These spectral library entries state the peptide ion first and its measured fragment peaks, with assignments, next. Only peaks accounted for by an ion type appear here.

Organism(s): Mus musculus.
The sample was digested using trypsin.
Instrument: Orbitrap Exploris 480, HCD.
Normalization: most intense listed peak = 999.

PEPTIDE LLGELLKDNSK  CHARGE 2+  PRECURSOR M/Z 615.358
129.102 : 216 <y1-H2O>
130.087 : 67 <y1-NH3>
147.113 : 124 <y1>
171.113 : 66 <LG internal>
187.071 : 61 <GE internal>
199.181 : 999 <a2>
227.175 : 279 <b2>
234.145 : 59 <y2>
242.185 : 60 <LK internal>
284.194 : 79 <b3>
300.155 : 262 <LGE internal>
348.187 : 88 <y3>
385.245 : 87 <a4>
409.243 : 70 <y7 2+>
413.240 : 201 <b4>
463.214 : 182 <y4>
473.763 : 54 <y8 2+>
498.330 : 46 <a5>
502.274 : 318 <y9 2+>
526.334 : 58 <b5>
549.813 : 52 <y10-H2O 2+>
558.817 : 378 <y10 2+>
591.309 : 338 <y5>
704.390 : 342 <y6>
817.481 : 309 <y7>
946.529 : 70 <y8>
985.525 : 85 <y9-H2O>
1003.544 : 964 <y9>
1116.629 : 103 <y10>
Est. probability: 99%